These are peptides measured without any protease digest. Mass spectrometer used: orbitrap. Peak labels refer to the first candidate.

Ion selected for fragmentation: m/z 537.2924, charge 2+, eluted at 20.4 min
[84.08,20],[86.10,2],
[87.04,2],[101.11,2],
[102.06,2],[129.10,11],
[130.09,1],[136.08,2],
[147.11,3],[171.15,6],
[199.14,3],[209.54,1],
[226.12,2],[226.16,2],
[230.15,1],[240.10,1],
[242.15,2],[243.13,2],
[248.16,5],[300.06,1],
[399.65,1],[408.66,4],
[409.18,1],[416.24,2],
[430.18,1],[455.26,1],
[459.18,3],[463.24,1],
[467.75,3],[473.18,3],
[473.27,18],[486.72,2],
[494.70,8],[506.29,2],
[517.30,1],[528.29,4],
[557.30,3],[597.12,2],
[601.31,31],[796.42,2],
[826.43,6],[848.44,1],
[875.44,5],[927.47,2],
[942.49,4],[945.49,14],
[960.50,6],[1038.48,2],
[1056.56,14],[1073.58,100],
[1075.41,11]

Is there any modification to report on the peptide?
No, none to report.

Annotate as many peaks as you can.
84.08 is Imm-K-NH3, 86.10 is Imm-L/I, 101.11 is a1, 102.06 is Imm-E, 226.16 is b2, 242.15 is y2-H2O, 243.13 is y2-NH3, 463.24 is b8-NH3²⁺, 517.30 is y4, 528.29 is p-H2O²⁺, 557.30 is b5, 796.42 is b7-H2O, 848.44 is y7, 927.47 is y8-H2O, 942.49 is b8, 945.49 is y8

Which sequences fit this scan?
1. KPETTKEQL: 85%
Apparently also in the isolation window: VVMRDPQTK [z=2] - 147.11 is y1, 199.14 is b2, 248.16 is y2, 473.27 is y4, 601.31 is b5, 826.43 is b7, 875.44 is y7